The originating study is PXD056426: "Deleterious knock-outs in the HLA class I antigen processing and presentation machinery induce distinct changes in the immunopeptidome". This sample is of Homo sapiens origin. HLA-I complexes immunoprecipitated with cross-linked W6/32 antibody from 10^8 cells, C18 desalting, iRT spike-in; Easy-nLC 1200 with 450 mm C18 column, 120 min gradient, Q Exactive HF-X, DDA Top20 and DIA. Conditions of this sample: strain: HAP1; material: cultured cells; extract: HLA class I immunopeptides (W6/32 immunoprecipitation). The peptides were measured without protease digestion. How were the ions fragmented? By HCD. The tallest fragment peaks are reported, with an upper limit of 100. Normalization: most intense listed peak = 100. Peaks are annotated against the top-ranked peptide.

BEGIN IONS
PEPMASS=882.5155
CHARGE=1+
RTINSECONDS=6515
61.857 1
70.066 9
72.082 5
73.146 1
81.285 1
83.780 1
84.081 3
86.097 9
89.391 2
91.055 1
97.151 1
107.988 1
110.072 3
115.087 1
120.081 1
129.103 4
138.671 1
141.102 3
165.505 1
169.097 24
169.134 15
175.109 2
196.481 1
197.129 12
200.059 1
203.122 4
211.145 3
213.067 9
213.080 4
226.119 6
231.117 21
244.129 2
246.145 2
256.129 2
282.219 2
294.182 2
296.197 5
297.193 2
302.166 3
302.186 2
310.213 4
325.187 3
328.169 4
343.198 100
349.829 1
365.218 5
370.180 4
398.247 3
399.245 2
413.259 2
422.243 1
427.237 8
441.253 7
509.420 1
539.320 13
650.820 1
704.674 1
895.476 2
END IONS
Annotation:
mz,ion
175.11,y2
246.15,y3
343.20,y4
539.32,y6
231.12,b2
441.25,b4
325.19,y4-H2O
203.12,a2
413.26,a4
141.10,internal PA-CO
169.10,internal PA
169.13,internal PV-CO
197.13,internal PV
211.15,internal IP
226.12,internal PAG
294.18,internal PVP
310.21,internal IPV
365.22,internal PVPA
422.24,internal PVPAG
70.07,imm P
72.08,imm V
86.10,imm L/I
Sequences that fit: {"VMIPVPAGV": 0.98}
Modified residues: none; Calculated mass: 881.5045 Da; Bonds covered: 6 of 8; From protein: DnaJ homolog subfamily A member 3, mitochondrial (DNAJA3, Q96EY1); Organism: Homo sapiens; Observed mass: 881.508 Da